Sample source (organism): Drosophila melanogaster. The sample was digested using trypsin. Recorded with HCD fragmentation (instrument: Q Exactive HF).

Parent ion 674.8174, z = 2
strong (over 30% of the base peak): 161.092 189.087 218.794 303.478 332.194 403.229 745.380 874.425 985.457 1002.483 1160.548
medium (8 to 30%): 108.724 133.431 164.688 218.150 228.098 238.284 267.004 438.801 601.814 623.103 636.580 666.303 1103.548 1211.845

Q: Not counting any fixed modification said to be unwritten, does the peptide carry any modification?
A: No, none.

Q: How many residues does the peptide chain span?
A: Residues: 13.

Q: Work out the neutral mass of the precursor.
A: The neutral mass is 1347.620 Da, from (m/z − 1.00728) × 2.

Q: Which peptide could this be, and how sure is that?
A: TSGTQEDNLANAK, 90%

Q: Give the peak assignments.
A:
* 161.092 = a2
* 189.087 = b2
* 218.150 = y2
* 228.098 = b3-18
* 332.194 = y3
* 403.229 = y4
* 666.303 = precursor-17(2+)
* 745.380 = y7
* 874.425 = y8
* 985.457 = y9-17
* 1002.483 = y9
* 1103.548 = y10
* 1160.548 = y11

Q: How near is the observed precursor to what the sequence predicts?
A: Since the calculated m/z is 674.8206, the error works out to -4.7 ppm.

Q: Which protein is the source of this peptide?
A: SD23213p (Fim-RD, D0IQI3), residues 569 to 581; it is shared, with other genes numbering 1.

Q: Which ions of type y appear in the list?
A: y2, y3, y4, y7, y8, y9, y10 and y11.

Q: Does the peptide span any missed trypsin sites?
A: Missed cleavages: none.